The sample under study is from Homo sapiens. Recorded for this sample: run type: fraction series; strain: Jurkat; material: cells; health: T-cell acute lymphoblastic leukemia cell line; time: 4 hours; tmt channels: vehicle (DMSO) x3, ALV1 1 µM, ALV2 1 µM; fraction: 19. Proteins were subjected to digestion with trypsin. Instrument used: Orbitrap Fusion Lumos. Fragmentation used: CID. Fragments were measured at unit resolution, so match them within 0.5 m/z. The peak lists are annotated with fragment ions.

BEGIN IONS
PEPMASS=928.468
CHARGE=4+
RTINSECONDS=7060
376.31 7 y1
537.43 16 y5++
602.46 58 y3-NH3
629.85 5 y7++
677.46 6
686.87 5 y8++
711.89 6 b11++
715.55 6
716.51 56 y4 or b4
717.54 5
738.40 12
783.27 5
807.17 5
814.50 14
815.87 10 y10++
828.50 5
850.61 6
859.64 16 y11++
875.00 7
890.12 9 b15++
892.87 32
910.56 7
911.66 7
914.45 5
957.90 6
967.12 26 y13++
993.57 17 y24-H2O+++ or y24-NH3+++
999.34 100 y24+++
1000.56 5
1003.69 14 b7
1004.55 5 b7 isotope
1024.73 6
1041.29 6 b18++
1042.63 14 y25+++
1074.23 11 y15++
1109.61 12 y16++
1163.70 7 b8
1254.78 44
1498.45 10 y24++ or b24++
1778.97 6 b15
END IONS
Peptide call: [TMT6plex]-PLFESSIC[Carbamidomethyl]GDSAADVSQSEENGQK[TMT6plex]PENK[TMT6plex] - very high
Modified residues: a TMT 6/10/11-plex tag on the N-terminus, carbamidomethylation on C8, a TMT 6/10/11-plex tag on K24 and a TMT 6/10/11-plex tag on K28 | Calculated monoisotopic mass: 3709.8350 Da | Explained intensity: 69% | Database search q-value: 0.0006 | Taxon: Homo sapiens | Residues the ladder does not order: P1-F3, S5-I7, G9-S11, D14-V15, S16-Q17, G22-Q23, K24-N27